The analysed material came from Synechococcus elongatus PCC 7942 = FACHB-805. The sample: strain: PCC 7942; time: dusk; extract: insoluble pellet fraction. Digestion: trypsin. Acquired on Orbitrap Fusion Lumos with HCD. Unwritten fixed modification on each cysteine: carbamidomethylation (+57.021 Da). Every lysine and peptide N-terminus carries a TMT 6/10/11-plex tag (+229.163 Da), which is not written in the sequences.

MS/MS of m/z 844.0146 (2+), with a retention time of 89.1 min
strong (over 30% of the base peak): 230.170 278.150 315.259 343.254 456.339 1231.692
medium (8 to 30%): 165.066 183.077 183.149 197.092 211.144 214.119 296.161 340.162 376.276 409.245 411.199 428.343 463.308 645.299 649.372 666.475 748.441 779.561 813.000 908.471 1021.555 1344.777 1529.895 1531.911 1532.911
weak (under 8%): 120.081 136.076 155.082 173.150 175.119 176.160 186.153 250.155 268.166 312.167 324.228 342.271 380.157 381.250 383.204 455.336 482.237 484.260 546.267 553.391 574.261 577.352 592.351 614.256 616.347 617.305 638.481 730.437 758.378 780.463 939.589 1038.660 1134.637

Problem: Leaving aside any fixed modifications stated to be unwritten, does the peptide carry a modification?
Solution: No.

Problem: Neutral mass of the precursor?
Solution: 1686.015 Da, obtained as 2 × (m/z − 1.00728).

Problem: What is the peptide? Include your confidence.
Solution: LLPILCVGESK
ID confidence: very high, 99%

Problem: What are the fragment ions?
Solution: 183.149 -> internal LP-CO; 211.144 -> internal LP; 230.170 -> cleaved tag; 315.259 -> a(1); 324.228 -> internal LPI; 343.254 -> b(1); 376.276 -> y(1); 428.343 -> a(2); 456.339 -> b(2); 463.308 -> y(2); 484.260 -> internal PILC; 553.391 -> b(3); 592.351 -> y(3); 616.347 -> y(9)^2+; 638.481 -> a(4); 649.372 -> y(4); 666.475 -> b(4); 748.441 -> y(5); 779.561 -> b(5); 908.471 -> y(6); 939.589 -> b(6); 1021.555 -> y(7); 1038.660 -> b(7); 1134.637 -> y(8); 1231.692 -> y(9); 1344.777 -> y(10)

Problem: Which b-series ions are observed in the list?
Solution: b1, b2, b3, b4, b5, b6 and b7.

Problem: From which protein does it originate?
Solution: Triosephosphate isomerase (tpiA, Q31NS8), residues 143 to 153 (shared; other genes: 1).

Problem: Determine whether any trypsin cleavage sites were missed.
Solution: None present.

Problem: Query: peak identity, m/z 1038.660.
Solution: The peak at m/z 1038.660 is b(7): the first 7 residues (LLPILCV), charge 1+.